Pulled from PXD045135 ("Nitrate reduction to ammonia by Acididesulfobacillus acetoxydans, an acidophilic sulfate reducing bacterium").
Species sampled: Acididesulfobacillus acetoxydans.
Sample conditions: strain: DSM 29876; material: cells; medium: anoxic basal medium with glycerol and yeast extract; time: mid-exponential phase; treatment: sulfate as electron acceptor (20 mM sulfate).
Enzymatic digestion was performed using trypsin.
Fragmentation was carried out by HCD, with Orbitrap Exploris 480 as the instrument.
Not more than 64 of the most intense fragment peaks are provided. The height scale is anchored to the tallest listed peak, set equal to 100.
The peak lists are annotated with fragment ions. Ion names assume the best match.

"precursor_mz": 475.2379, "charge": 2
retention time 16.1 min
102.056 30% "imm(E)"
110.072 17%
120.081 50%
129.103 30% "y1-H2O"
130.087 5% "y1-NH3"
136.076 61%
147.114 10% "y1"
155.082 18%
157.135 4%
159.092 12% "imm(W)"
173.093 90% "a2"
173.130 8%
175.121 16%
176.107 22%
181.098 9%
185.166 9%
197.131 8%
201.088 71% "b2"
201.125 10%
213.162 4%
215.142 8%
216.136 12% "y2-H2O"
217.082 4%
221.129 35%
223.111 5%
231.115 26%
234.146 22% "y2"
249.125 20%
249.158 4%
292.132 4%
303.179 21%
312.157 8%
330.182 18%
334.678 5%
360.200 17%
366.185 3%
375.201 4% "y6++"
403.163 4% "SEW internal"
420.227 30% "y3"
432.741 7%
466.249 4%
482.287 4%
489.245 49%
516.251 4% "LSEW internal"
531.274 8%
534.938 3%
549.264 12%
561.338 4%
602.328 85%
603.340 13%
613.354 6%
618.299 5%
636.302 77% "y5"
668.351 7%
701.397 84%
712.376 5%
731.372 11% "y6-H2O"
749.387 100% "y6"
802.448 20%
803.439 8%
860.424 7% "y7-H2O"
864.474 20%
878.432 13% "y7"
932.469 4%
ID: AELSEWSK
Estimated confidence: 99%
Runners-up: none found
PTMs: none
Elemental formula: C42H64N10O15
Precursor mass error: +6.3 ppm
Matched intensity: 41%
Bond coverage: 6 of 7
From protein: Cytochrome-c3 hydrogenase, gamma subunit (DEACI_4123, A0A8S0X7G8)
Protein positions: 174-181
Precursor neutral mass: 948.461 Da
Likely interfering peptide: FTVIEANR, 2+, precursor 475.26. Ions: y1 at 175.12, b2 at 249.13, y3 at 360.20, y4 at 489.25, y5 at 602.33, y6 at 701.40, y7 at 802.45